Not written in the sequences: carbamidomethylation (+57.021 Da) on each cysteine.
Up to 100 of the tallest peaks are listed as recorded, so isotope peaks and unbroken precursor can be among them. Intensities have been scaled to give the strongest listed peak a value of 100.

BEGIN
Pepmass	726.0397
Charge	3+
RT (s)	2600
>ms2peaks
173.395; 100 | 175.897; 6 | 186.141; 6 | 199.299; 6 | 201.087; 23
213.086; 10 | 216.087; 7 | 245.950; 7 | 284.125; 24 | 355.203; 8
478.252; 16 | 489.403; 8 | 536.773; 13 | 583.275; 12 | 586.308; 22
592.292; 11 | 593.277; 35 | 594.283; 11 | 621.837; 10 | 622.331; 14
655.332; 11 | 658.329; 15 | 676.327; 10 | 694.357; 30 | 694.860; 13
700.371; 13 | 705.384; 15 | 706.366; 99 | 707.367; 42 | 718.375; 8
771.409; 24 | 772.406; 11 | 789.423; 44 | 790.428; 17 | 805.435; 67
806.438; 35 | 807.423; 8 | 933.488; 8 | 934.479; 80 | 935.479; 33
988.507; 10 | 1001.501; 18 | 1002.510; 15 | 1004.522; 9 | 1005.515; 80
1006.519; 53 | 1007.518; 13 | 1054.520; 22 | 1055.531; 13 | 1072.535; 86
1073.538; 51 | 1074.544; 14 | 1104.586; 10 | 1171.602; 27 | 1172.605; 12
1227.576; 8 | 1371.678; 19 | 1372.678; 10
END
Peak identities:
mz,ion
478.252,y4
593.277,y5 +D
706.366,y6 +I
805.435,y7 +V
934.479,y8 +E
1005.515,y9 +A
1104.586,y10 +V
694.357,y13++ +PN[Deamidated]A
988.507,y19++
355.203,b4
718.375,b7 +YSL
789.423,b8 +A
1001.501,b10 +PN[Deamidated]
1072.535,b11 +A
1171.602,b12 +V
1371.678,b14 +AE
700.371,b7-H2O
771.409,b8-H2O
1054.520,b11-H2O
201.087,int. AE
284.125,int. APN[Deamidated]
583.275,int. PN[Deamidated]AVAE
594.283,y5 iso1
694.860,y13++ iso1
707.367,y6 iso1
772.406,b8-H2O iso1
790.428,b8 iso1
806.438,y7 iso1
935.479,y8 iso1
1002.510,b10 iso1
1006.519,y9 iso1
1007.518,y9 iso2
1055.531,b11-H2O iso1
1073.538,b11 iso1
1074.544,b11 iso2
1172.605,b12 iso1
1372.678,b14 iso1
First choice: LSGPYSLAPN[Deamidated]AVAEVIDTQ[Deamidated]TK
Conf.: probable, 95%
Modified residues: deamidation on N10 and deamidation on Q19 | Mass error: +1.2 ppm | Bond coverage: 12 of 20 | From protein: Uncharacterized protein (FEAC_09450, A0A0D8FVC6) | Location: 115-135 | Observed mass: 2175.097 Da | Stretches of unproven order: L1-S2, G3-P4, Y5-L7, P9-N10, T18-K21

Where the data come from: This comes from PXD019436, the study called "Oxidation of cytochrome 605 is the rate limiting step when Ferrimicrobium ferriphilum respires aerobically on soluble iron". organism=Ferrimicrobium acidiphilum DSM 19497. Conditions of this sample: run type: fraction series; strain: DSM 19497; material: cells; fraction: basic reverse phase fraction 09. enzyme=trypsin. For these measurements the instrument was Orbitrap Fusion and fragmentation was done by HCD.